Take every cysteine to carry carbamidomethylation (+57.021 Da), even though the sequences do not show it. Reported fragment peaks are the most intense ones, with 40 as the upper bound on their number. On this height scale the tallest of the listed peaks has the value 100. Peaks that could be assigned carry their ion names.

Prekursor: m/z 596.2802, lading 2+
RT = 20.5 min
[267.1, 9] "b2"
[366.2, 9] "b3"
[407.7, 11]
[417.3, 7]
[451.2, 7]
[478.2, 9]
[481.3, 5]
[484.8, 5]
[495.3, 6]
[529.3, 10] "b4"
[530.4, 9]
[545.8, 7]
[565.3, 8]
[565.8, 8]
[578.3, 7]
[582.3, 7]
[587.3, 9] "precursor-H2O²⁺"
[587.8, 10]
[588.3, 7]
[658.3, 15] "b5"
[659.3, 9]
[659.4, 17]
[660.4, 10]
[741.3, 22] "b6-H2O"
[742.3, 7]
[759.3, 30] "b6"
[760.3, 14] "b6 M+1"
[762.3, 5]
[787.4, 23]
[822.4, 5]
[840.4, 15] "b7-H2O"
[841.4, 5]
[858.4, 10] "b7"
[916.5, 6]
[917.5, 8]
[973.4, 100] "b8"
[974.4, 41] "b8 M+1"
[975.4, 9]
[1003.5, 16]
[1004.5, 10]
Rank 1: EHVYETVDIS (99%)
Elemental formula: C52H78N12O20
Share of listed intensity explained: 54%
Backbone bonds with an ion: 7 of 9
Species: Homo sapiens
Measured neutral mass: 1190.546 Da
Termini: one end was not made by the enzyme

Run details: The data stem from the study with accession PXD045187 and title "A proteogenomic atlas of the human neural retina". The sample is from Homo sapiens. Sample details: material: neural retina; clinical group: healthy (no visual impairment). Proteins were cut into peptides with chymotrypsin. Instrument of acquisition: timsTOF Pro 2. Fragment tolerance: 0.5 m/z.